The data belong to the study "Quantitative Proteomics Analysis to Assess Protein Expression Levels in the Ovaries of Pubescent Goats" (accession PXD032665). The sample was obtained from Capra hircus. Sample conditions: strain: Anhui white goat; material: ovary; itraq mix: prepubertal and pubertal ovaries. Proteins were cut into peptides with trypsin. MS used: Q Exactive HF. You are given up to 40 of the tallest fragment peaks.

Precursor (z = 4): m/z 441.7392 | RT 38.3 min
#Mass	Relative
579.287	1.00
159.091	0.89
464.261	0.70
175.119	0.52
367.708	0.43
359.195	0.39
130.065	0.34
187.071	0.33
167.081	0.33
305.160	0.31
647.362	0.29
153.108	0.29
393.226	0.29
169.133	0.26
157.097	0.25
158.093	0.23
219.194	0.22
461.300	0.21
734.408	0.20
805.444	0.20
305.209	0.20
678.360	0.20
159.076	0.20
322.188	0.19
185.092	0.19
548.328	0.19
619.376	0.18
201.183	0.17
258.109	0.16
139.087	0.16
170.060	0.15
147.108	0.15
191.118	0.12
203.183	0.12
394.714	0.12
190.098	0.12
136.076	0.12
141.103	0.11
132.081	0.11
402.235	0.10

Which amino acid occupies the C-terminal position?
Arginine (R)

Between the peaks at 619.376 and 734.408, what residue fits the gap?
Gap of 115.032 observed, consistent with residue mass 115.027 for aspartate (D).

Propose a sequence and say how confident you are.
1) WK[+304.2054]DAPSPVDAAFR	very strong

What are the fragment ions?
157.097 [internal PS-28] | 158.093 [y1-17] | 159.076 [internal DA-28] | 159.091 [imm(W)] | 167.081 [internal PS-18] | 175.119 [y1] | 185.092 [internal PS] | 187.071 [internal DA] | 258.109 [internal DAA] | 305.160 [y2-17] | 322.188 [y2] | 359.195 [b3-17^2+] | 367.708 [b3^2+] | 393.226 [y3] | 394.714 [b4-17^2+] | 464.261 [y4] | 579.287 [y5] | 619.376 [b2] | 678.360 [y6] | 734.408 [b3] | 805.444 [b4]

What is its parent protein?
Hemopexin (A0A8C2RCD5), residues 92 to 104; it is shared, with other genes numbering 2.

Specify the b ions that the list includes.
b2, b3 and b4.

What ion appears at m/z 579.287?
The ion y5 accounts for m/z 579.287: the last 5 residues (DAAFR), charge 1+.